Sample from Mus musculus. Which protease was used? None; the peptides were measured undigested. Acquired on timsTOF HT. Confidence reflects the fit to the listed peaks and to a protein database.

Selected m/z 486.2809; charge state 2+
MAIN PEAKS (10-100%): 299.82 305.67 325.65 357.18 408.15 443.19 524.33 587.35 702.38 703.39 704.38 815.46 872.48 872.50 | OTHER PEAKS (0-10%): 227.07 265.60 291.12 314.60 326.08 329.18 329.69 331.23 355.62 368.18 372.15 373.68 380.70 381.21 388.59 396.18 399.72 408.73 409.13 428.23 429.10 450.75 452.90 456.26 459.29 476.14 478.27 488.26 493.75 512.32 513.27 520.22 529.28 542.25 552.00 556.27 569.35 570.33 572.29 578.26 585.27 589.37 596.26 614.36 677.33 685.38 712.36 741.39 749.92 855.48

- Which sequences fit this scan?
  VGLDQQAKL
Match probability: 99%

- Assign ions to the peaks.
  331.23 → y3
459.29 → y4
587.35 → y5
702.38 → y6
815.46 → y7
872.48 → y8
513.27 → b5
712.36 → b7
570.33 → y5-NH3
399.72 → y7-NH3++
428.23 → y8-NH3++
443.19 → int(DQQA)
456.26 → int(QQAK)

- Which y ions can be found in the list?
  y3, y4, y5, y6, y7 and y8.

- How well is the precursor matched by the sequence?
  Calc. m/z 486.2796, error +2.6 ppm.

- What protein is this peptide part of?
  Mitochondrial ornithine transporter 1 (Slc25a15, Q9WVD5), residues 96 to 104.

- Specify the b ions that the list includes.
  b5 and b7.